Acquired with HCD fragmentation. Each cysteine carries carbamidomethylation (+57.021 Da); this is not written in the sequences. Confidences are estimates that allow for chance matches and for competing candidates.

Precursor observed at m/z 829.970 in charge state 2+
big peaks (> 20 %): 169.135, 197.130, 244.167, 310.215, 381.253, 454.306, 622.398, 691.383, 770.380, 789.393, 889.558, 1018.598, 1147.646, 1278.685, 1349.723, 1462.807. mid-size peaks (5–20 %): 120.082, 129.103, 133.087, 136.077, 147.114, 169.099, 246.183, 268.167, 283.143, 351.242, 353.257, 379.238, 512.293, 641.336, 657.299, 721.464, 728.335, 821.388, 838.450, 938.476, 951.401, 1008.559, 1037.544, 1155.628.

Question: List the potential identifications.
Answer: PVIAMEEPAVPAPLPK
Match probability: 99%

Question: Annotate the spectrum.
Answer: 129.10: y1-H2O; 147.11: y1; 169.10: internal-PA; 169.14: a2; 197.13: b2; 244.17: y2; 268.17: internal-PAV; 310.22: b3; 353.26: a4; 379.24: internal-PAPL; 381.25: b4; 454.31: y4; 512.29: b5; 622.40: y6; 641.34: b6; 721.46: y7; 770.38: b7; 889.56: y9; 938.48: b9; 1018.60: y10; 1037.54: b10; 1147.65: y11; 1278.69: y12; 1349.72: y13; 1462.81: y14

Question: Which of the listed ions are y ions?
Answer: y1, y2, y4, y6, y7, y9, y10, y11, y12, y13 and y14.

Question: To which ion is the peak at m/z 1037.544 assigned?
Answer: The m/z 1037.544 peak is b10, meaning the first 10 residues (PVIAMEEPAV), charge 1+.